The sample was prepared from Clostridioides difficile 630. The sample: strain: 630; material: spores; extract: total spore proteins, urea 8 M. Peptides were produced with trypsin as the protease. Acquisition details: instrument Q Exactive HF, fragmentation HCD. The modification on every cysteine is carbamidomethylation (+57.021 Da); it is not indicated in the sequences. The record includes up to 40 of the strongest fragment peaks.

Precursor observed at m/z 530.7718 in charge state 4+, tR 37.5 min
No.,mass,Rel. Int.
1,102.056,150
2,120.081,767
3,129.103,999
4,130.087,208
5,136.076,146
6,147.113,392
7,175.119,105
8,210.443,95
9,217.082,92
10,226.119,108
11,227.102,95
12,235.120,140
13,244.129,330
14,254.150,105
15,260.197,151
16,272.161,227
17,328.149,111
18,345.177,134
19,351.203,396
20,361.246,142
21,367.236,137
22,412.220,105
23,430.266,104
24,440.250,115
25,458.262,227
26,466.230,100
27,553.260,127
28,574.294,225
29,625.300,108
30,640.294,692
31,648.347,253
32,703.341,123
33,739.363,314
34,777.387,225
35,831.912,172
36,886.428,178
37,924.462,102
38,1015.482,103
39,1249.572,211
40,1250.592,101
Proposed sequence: KDTIPSTKPHEFVSSDGFK
Chance of being right: 99%
Other possibilities: nothing close
Mods: none
Chemical formula: C95H146N24O31
Cleavages seen: 12 of 18
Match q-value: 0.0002
Neutral mass: 2119.058 Da
What each peak is: [(129.103, "y(1)-H2O"), (120.081, "immonium F"), (640.294, "y(6)"), (351.203, "y(3)"), (147.113, "y(1)"), (244.129, "b(2)"), (739.363, "y(7)"), (648.347, "internal PSTKPH"), (458.262, "b(4)"), (1249.572, "y(11)"), (130.087, "y(1)-NH3"), (886.428, "y(8)"), (831.912, "y(15)++"), (102.056, "immonium E"), (235.120, "internal PH"), (345.177, "b(3)"), (553.260, "y(5)"), (440.250, "b(4)-H2O"), (328.149, "b(3)-NH3"), (226.119, "b(2)-H2O"), (625.300, "y(11)++"), (412.220, "b(11)+++"), (430.266, "a(4)"), (1015.482, "y(9)"), (466.230, "y(4)"), (227.102, "b(2)-NH3"), (217.082, "internal DT")]